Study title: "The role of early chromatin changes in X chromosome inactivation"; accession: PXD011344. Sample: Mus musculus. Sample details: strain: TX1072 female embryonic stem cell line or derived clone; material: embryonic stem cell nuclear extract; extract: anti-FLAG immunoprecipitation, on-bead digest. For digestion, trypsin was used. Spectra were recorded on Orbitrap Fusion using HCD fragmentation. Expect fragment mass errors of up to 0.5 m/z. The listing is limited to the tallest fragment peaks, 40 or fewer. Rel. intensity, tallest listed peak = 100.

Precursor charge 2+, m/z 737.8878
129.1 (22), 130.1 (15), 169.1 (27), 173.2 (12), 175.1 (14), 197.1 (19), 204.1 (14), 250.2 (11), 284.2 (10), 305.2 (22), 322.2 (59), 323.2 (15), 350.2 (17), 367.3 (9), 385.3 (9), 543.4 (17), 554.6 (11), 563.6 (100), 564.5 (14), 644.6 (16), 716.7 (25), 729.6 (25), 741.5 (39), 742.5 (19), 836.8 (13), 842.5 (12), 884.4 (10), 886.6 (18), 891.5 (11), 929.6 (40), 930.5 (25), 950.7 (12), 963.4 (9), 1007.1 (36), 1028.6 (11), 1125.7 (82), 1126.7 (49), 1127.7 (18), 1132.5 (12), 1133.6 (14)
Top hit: WYPVSTPTPNKGK, high
Chemical formula: C69H103N17O19
Error: -0.4 ppm
Explained intensity: 57%
Bond coverage: 8 of 12
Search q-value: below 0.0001
From protein: RAS protein activator like 2 (Rasal2, E9PW37)
Location: 413-425
Organism: Mus musculus
Precursor neutral mass: 1473.761 Da
Ion assignments:
y1-H2O	129.1
y2	204.1
a2	322.2
b2	350.2
y5	543.4
y11²⁺	563.6
y6	644.6
y7	741.5
y7 13C	742.5
y8	842.5
y9	929.6
y9 13C	930.5
y10	1028.6
y11	1125.7
y11 13C	1126.7